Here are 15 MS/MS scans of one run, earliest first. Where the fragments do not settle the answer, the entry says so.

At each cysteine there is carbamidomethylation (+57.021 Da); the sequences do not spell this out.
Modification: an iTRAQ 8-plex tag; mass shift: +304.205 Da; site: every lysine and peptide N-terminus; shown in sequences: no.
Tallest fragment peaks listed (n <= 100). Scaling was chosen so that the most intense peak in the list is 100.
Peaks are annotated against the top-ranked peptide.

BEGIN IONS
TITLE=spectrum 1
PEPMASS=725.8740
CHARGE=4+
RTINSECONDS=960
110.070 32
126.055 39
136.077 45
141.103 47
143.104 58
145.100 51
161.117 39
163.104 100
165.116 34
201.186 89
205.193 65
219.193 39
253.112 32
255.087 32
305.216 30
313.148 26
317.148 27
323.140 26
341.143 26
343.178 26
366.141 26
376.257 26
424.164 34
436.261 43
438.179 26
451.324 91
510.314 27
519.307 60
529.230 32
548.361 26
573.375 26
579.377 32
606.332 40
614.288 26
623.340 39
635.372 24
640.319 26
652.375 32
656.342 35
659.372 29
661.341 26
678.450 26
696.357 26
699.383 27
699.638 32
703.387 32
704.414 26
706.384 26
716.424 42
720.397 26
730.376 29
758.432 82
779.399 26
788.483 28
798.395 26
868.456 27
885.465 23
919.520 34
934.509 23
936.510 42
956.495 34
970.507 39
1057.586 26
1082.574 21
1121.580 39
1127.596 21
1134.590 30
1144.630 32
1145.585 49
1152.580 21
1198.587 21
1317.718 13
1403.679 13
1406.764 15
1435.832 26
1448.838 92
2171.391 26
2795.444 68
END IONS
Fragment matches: no ion series assigned
Candidate: no reliable match

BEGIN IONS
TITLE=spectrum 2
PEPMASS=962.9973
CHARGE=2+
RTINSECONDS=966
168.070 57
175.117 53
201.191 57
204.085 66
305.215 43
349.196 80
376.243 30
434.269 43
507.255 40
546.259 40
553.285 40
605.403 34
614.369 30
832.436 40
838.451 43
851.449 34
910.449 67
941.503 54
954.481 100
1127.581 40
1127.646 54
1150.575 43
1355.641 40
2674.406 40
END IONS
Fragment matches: no ion series assigned
Candidate: no peptide assigned

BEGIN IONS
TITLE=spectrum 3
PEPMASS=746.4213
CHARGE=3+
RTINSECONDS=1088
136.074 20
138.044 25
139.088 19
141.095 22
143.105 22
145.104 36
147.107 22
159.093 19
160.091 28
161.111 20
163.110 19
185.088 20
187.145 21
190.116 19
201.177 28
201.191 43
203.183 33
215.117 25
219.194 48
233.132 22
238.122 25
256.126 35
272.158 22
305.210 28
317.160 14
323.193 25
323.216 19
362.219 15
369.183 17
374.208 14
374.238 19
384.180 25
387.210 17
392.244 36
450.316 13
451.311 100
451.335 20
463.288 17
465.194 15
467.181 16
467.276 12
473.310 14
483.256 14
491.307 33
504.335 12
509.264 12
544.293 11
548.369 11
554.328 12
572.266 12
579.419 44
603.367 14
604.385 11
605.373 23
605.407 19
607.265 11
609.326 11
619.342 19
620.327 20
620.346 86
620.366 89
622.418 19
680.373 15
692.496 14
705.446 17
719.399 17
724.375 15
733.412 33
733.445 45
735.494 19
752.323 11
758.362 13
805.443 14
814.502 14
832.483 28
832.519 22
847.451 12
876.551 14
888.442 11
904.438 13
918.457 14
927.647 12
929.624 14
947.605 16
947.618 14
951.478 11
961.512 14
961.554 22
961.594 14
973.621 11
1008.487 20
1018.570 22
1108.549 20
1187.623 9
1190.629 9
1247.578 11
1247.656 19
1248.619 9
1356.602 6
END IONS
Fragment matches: no ion series assigned
Candidate: unknown

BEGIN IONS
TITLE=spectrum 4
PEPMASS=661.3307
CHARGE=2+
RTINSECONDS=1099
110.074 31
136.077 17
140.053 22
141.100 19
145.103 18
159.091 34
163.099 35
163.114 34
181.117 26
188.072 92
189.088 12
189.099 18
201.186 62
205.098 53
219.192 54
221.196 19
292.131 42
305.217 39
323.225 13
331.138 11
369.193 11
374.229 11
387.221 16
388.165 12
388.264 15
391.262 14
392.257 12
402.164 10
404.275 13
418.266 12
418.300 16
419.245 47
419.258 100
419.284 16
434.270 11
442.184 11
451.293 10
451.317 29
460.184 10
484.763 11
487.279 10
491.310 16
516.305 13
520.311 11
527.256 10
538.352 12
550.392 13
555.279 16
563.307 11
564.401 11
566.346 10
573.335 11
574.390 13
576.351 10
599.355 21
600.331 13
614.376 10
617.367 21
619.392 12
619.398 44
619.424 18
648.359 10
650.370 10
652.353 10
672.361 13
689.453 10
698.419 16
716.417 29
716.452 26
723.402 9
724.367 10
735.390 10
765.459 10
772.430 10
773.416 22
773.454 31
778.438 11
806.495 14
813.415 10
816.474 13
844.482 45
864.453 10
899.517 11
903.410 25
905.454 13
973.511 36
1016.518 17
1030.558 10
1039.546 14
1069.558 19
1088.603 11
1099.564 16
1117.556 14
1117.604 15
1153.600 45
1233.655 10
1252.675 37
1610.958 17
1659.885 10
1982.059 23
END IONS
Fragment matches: y1 at 205.098 | y2 at 292.131 | y9 at 903.410 | b1 at 419.258 | b2 at 516.305 | b3 at 617.367 | b4 at 716.417 | b5 at 773.454 | b6 at 844.482 | b7 at 973.511 | b8 at 1030.558 | b9 at 1117.604 | y3-H2O at 331.138 | y4-H2O at 460.184 | b3-H2O at 599.355 | b3-NH3 at 600.331 | b4-H2O at 698.419 | b9-H2O at 1099.564 | a1 at 391.262 | internal PTVGAE at 555.279 | Imm-W at 159.091 | cleaved tag at 305.217
Candidate: NPTVGAEGSW (0.99)
Formula: C51[13C]7H88N15[15N]O19
Cleavages seen: 9 of 9

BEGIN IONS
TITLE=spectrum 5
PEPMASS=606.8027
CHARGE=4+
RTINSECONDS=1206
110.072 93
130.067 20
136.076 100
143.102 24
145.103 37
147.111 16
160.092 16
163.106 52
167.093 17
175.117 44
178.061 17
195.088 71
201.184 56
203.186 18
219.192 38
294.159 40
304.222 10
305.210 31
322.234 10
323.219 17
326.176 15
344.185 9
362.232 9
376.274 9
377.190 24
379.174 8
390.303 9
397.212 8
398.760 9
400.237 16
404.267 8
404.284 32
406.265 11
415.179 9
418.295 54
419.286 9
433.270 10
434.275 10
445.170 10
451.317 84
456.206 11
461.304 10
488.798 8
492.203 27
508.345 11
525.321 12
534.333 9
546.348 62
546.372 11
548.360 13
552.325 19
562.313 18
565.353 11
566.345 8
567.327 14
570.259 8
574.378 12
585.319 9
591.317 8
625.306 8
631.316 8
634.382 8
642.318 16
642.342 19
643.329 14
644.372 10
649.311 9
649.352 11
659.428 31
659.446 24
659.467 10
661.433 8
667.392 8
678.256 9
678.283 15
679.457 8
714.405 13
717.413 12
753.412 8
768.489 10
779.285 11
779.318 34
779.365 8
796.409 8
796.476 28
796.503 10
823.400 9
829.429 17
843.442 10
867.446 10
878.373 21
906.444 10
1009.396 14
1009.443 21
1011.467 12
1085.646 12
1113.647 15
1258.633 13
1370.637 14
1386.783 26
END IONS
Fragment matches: no ion series assigned
Candidate: no reliable match

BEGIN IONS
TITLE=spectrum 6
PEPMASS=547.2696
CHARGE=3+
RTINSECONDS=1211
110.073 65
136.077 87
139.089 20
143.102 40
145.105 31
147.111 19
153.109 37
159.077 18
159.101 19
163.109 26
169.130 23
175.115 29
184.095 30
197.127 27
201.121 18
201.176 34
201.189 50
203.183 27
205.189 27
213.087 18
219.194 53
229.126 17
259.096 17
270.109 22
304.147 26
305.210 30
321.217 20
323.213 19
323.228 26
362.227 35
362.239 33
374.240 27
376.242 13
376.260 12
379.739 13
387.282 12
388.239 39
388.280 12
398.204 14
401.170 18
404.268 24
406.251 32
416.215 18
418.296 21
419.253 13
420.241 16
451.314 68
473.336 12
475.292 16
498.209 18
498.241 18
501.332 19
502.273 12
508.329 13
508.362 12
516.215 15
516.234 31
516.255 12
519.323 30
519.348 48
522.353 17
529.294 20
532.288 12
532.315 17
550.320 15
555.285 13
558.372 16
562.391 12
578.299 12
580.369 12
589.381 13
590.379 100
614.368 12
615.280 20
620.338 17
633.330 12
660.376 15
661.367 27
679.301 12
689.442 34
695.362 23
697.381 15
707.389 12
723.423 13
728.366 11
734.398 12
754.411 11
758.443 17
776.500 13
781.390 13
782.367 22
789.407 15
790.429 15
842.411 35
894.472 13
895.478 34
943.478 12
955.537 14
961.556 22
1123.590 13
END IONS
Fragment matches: y4 at 615.280 | y5 at 728.366 | y7 at 842.411 | y8 at 943.478 | b3 at 550.320 | b4 at 697.381 | b7-H2O at 894.472 | Imm-Y at 136.077 | cleaved tag at 305.210
Candidate: STGFTGGLNYYR (0.90)
Formula: C67[13C]7H110N19[15N]O22
Cleavages seen: 5 of 11

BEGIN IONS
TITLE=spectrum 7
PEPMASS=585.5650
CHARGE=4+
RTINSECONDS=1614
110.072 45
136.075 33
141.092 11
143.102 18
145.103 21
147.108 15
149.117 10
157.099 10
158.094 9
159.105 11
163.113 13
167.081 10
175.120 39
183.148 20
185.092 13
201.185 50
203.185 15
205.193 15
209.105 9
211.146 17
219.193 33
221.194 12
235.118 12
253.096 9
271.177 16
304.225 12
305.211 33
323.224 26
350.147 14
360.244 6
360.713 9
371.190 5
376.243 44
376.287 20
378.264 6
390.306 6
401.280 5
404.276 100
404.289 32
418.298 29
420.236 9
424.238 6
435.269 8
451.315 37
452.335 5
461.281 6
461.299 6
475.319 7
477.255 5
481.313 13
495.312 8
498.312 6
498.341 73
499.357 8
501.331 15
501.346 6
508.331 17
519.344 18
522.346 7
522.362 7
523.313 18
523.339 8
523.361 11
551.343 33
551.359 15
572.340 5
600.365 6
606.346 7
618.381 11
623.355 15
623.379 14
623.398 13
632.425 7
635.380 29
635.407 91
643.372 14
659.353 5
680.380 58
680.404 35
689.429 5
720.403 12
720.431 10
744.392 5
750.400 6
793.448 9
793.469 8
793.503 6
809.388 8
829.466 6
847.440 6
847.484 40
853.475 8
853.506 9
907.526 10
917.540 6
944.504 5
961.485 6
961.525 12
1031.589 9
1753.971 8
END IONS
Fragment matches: y1 at 451.315 | y2 at 508.331 | y3 at 623.355 | y4 at 720.431 | y4 2+ at 360.713 | y17 2+ at 961.485 | b1 at 418.298 | b2 at 519.344 | b3 at 632.425 | b7 at 917.540 | b8 at 1031.589 | y3-NH3 at 606.346 | b2-H2O at 501.331 | a1 at 390.306 | cleaved tag at 305.211
Candidate: LTLGGGNNAFPSVSPDGK (0.90)
Formula: C89[13C]14H167N27[15N]2O32
Cleavages seen: 9 of 17

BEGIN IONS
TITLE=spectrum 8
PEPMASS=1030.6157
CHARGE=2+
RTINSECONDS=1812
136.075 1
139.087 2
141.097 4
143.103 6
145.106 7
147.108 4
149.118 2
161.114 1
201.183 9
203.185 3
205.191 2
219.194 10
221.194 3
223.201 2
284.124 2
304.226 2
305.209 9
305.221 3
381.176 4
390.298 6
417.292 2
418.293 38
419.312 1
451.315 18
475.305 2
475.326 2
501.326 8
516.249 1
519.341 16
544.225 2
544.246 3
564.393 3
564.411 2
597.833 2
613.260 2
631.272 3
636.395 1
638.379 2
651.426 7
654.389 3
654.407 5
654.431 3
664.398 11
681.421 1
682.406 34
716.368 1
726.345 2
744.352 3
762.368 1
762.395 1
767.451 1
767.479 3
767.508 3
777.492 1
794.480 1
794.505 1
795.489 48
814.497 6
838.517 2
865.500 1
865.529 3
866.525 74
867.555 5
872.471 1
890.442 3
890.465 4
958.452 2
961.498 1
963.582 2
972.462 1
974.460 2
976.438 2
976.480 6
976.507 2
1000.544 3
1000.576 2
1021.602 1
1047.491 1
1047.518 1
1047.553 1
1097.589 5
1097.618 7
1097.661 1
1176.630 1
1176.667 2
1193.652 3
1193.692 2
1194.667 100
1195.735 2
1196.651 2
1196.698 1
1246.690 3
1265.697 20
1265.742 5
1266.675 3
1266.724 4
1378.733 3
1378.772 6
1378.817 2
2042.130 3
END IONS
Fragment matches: y1 at 451.315 | y2 at 564.411 | y3 at 651.426 | y4 at 814.497 | y6 at 1000.576 | y7 at 1097.618 | y8 at 1194.667 | y8 2+ at 597.833 | y9 at 1265.697 | y10 at 1378.772 | b1 at 418.293 | b2 at 519.341 | b3 at 682.406 | b4 at 795.489 | b5 at 866.525 | b6 at 963.582 | b9 at 1246.690 | y8-H2O at 1176.667 | b2-H2O at 501.326 | b3-H2O at 664.398 | b4-H2O at 777.492 | a1 at 390.298 | a3 at 654.407 | prec-H2O 2+ at 1021.602 | internal PGE at 284.124 | internal PPGE at 381.176 | internal PPGEYS at 631.272 | Imm-Y at 136.075 | cleaved tag at 305.209
Candidate: ITYIAPPGEYSLK (0.99)
Formula: C83[13C]14H154N20[15N]2O26
Cleavages seen: 11 of 12

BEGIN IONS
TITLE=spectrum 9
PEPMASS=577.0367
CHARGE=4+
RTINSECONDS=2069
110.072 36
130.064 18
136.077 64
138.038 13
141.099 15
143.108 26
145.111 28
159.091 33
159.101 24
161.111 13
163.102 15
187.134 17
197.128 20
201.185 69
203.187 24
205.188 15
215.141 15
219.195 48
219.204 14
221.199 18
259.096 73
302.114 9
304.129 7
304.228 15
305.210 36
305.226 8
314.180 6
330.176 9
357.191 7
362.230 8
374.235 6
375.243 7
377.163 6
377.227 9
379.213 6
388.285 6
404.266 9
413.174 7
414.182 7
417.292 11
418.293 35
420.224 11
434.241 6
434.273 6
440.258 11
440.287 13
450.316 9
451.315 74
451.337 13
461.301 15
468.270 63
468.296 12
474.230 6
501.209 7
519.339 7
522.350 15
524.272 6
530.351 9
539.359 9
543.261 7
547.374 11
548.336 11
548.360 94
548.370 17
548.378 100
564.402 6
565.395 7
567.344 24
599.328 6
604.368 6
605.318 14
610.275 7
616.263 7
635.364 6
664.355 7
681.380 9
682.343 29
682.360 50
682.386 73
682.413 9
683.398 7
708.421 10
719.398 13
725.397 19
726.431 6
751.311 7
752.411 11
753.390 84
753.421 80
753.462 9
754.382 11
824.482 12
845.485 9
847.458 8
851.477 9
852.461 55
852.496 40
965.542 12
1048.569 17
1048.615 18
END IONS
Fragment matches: y1 at 451.315 | y2 at 522.350 | y3 at 708.421 | y4 at 845.485 | b1 at 418.293 | b2 at 604.368 | b3 at 719.398 | b4 at 847.458 | Imm-H at 110.072 | Imm-W at 159.091 | cleaved tag at 305.210
Candidate: LWDQYSAYEHWAK (0.90)
Formula: C95[13C]14H153N25[15N]2O28
Cleavages seen: 8 of 12

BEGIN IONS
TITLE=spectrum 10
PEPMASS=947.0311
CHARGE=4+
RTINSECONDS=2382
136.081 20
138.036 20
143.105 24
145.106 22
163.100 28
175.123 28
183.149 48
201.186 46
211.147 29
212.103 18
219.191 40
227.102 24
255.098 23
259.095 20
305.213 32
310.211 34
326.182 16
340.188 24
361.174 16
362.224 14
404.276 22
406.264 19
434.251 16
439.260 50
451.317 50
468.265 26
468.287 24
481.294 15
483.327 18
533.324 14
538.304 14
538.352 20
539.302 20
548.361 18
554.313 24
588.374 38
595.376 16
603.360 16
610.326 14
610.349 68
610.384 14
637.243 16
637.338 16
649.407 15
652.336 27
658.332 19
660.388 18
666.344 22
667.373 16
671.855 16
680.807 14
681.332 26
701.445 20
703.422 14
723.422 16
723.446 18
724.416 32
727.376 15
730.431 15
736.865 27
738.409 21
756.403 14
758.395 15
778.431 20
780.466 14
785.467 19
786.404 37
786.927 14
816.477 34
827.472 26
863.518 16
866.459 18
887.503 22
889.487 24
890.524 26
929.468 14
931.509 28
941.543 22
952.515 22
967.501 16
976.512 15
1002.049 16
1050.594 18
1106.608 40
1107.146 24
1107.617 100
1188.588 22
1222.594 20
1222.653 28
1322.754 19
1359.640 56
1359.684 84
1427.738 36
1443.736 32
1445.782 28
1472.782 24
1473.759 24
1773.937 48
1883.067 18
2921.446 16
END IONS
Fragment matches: y1 at 451.317 | y2 at 588.374 | y4 at 816.477 | y12 3+ at 610.349 | y16 2+ at 1107.146 | y16 3+ at 738.409 | b1 at 404.276 | b4 at 660.388 | b11 at 1473.759 | y23-H2O 2+ at 1472.782 | b10-NH3 at 1359.684 | b15-NH3 at 1883.067 | a11 at 1445.782 | cleaved tag at 305.213
Candidate: VAGQYGVPWNPVTIIGDRMIIVRENNHK (0.85)
Formula: C156[13C]14H274N48[15N]2O45S
Cleavages seen: 8 of 27

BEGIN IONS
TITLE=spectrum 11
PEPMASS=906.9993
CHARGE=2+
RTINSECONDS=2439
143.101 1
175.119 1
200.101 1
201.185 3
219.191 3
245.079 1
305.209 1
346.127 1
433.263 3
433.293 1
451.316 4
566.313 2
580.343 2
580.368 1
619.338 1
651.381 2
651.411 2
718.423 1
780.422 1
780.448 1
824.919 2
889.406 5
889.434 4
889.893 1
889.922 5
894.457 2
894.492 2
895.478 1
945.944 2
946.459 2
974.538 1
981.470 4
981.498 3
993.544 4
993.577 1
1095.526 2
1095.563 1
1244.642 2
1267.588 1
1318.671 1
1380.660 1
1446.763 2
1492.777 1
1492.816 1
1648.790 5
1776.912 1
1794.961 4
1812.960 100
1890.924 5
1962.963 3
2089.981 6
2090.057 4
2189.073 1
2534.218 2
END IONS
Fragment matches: no ion series assigned
Candidate: no peptide assigned

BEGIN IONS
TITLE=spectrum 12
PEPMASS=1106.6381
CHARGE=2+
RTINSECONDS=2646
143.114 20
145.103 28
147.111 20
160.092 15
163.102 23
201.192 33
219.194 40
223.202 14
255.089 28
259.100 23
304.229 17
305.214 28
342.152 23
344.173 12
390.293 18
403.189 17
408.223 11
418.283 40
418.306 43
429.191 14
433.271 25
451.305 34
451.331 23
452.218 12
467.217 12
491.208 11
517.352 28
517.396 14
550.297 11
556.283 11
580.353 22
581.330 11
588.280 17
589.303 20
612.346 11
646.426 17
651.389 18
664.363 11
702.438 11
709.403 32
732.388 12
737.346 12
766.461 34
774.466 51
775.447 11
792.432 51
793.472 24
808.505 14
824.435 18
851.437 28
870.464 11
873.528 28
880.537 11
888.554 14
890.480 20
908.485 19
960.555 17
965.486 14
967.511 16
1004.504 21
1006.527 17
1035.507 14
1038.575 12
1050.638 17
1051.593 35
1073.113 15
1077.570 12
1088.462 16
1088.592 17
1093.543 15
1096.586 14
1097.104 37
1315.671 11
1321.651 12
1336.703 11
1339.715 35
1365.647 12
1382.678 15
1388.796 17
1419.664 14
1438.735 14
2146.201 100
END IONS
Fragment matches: no ion series assigned
Candidate: not identified

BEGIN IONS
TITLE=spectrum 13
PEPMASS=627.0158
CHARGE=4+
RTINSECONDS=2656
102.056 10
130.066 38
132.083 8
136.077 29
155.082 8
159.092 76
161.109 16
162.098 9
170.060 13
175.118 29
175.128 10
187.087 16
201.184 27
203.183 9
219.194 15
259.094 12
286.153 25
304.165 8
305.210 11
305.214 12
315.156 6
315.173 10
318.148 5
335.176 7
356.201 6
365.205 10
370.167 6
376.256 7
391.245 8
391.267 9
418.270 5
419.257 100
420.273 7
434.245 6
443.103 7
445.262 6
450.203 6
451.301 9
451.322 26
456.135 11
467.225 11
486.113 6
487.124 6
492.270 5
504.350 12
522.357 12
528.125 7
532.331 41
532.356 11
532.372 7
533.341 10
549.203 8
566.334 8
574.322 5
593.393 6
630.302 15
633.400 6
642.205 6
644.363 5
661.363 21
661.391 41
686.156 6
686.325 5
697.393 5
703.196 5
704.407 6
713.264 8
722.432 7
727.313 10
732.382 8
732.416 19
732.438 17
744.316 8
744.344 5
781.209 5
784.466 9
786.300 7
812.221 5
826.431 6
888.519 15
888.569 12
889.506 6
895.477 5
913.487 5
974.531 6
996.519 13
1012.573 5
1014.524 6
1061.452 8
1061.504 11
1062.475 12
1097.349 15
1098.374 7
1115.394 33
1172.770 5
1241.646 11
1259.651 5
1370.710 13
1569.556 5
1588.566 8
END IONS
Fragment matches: no ion series assigned
Candidate: no peptide assigned

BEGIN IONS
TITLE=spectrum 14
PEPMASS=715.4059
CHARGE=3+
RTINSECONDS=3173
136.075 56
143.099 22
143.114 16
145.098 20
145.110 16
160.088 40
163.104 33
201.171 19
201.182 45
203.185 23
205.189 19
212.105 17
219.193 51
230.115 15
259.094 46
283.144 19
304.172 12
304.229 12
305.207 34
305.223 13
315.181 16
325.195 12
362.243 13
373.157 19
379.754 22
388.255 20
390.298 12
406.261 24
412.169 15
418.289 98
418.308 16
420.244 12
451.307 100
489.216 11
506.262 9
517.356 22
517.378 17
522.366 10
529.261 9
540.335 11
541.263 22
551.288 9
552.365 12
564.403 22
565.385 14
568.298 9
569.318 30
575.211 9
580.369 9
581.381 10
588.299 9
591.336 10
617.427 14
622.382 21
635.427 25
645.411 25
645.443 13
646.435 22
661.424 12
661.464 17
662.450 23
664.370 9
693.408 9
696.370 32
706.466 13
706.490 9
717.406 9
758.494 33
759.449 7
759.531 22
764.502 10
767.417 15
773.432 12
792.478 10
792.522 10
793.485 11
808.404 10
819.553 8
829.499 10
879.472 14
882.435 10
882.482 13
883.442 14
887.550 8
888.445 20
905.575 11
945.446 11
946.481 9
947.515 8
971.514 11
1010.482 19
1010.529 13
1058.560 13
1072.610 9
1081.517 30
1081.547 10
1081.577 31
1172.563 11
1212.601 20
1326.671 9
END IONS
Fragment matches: y1 at 451.307 | y3 at 635.427 | y4 at 706.466 | y5 at 819.553 | b1 at 418.289 | b3 at 696.370 | b4 at 767.417 | b5 at 882.435 | b6 at 1010.529 | b7 at 1081.547 | b8 at 1212.601 | y3-H2O at 617.427 | y12-H2O 2+ at 773.432 | a1 at 390.298 | prec 2+ at 1072.610 | Imm-Y at 136.075
Candidate: LYDADQAMLIALAK (0.95)
Formula: C83[13C]14H162N22[15N]2O27S
Cleavages seen: 11 of 13

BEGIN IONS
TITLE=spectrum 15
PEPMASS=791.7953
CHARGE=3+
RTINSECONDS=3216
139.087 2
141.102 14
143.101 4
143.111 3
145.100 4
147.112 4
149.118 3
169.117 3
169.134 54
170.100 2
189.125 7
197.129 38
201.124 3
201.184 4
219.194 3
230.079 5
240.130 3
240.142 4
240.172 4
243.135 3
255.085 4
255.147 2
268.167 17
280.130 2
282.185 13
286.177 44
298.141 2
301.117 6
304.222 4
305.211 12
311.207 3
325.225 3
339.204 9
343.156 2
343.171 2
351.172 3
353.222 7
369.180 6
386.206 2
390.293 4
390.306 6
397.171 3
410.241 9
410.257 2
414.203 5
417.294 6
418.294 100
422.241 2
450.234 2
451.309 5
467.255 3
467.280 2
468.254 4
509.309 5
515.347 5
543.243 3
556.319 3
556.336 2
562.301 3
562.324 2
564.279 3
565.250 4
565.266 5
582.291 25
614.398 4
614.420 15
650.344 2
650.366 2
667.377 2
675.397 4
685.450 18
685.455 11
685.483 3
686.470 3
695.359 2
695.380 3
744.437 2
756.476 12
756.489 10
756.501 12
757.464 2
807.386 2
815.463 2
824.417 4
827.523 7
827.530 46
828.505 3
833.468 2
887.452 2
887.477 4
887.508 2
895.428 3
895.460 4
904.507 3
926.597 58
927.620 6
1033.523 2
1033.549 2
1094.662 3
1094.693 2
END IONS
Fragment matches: y2 at 189.125 | y3 at 286.177 | b1 at 418.294 | b2 at 515.347 | b3 at 614.420 | b4 at 685.455 | b5 at 756.489 | b6 at 827.530 | b7 at 926.597 | b9 at 1094.693 | y3-H2O at 268.167 | a1 at 390.306 | internal EAP-H2O at 280.130 | internal EAP at 298.141 | internal AND at 301.117 | internal PVAA at 339.204 | internal PVAAA at 410.241 | internal PVAAAV at 509.309 | internal PALAND at 582.291 | cleaved tag at 305.211
Candidate: IPVAAAVPALANDIEAPAVPVA (0.90)
Formula: C102[13C]7H181N26[15N]O31
Cleavages seen: 10 of 21
Apparently also in the isolation window: AGELSAAELDNLMTVVANPR, charge 3, m/z 792.42; its peaks: y5 at 556.319 | b4 at 675.397 | b6 at 833.468 | y8 at 887.477 | b7 at 904.507 | b8 at 1033.549

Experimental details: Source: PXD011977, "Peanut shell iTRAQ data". The sample was prepared from Arachis hypogaea. Recorded for this sample: run type: fraction series; material: shell; extract: high-pH reversed-phase peptide fraction; itraq channels: mixed treatment conditions. Protease for the digest: trypsin. MS used: TripleTOF 5600.